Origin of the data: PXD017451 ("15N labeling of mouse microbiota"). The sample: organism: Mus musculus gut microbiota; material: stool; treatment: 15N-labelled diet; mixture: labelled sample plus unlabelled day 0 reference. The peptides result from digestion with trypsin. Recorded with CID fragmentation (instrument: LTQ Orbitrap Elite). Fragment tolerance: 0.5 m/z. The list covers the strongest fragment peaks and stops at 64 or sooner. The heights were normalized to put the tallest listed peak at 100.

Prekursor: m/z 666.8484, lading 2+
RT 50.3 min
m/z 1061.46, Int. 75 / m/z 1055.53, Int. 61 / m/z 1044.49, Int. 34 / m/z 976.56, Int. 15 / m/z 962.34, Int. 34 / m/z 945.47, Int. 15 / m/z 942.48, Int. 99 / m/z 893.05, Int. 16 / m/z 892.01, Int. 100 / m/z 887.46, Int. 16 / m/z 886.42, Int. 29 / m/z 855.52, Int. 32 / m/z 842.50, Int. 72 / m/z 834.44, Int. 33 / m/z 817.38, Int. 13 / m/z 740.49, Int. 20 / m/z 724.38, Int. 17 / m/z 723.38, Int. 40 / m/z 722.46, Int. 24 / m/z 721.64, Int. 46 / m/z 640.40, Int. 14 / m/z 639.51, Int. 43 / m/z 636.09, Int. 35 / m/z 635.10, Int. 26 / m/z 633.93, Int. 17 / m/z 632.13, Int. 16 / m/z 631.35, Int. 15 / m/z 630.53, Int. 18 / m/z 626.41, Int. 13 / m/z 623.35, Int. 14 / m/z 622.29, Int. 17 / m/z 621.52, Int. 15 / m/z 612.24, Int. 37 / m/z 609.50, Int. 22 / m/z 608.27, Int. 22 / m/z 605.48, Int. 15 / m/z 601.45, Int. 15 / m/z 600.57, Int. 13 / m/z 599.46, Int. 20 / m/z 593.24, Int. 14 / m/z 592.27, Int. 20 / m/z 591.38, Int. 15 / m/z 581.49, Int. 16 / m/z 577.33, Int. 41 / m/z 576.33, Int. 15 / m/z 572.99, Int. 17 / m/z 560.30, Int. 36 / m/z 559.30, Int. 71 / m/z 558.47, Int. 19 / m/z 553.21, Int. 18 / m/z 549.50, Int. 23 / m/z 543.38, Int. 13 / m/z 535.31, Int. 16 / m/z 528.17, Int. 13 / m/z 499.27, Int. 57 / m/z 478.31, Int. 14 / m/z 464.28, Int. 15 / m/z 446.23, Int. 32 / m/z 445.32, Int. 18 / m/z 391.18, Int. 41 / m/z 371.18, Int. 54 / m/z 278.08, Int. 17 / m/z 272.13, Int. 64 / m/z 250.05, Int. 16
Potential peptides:
  NYLSDQIQVPR | confident
PTMs: none
Precursor error: -0.8 ppm
Matched intensity: 39%
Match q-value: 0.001
Precursor neutral mass: 1331.682 Da
Explained peaks:
942.48	y8
1061.46	b9
272.13	y2
1055.53	y9
499.27	y4
371.18	y3
391.18	b3
612.24	y5
1044.49	b9-NH3
962.34	b8
834.44	b7
855.52	y7
740.49	y6
278.08	b2
250.05	a2
945.47	b8-NH3
478.31	b4
817.38	b7-NH3